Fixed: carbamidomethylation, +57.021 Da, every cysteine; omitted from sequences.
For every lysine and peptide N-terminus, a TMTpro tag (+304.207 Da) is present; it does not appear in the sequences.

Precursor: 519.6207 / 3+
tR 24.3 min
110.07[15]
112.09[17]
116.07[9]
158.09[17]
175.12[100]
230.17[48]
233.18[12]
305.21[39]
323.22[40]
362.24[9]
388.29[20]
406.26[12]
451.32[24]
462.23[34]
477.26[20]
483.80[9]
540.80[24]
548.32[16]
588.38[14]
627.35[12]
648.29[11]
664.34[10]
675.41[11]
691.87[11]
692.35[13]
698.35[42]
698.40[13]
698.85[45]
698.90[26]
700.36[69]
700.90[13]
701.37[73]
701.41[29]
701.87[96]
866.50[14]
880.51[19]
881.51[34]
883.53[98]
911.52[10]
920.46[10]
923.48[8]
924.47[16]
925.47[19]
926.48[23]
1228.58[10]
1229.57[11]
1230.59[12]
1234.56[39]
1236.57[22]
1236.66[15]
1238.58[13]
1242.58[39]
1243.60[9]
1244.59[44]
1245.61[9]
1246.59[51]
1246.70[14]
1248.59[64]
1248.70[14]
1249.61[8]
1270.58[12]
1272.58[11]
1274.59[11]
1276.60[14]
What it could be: {"GDKGETGER": "near certain"}
Mods: only the fixed ones
Calculated mass: 1555.8451 Da
Explained intensity: 20%
Bond coverage: 7 of 8
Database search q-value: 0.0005
Protein: Collagen alpha-1(III) chain (COL3A1, P02461)
Residues: 1092-1100
Order not fixed by the main ion series: T6-G7
Identified fragments:
y1	175.12
tag ion	305.21
y4	462.23
y7++	540.80
b2	477.26
immonium R-NH3	112.09
y1-NH3	158.09
b5++	548.32
b7++	627.35
b8++	691.87
y6	648.29
b1	362.24
b4++	483.80

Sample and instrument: The sample under study is from Homo sapiens. For digestion, trypsin was used. Fragmentation: HCD; instrument: Orbitrap Exploris 480.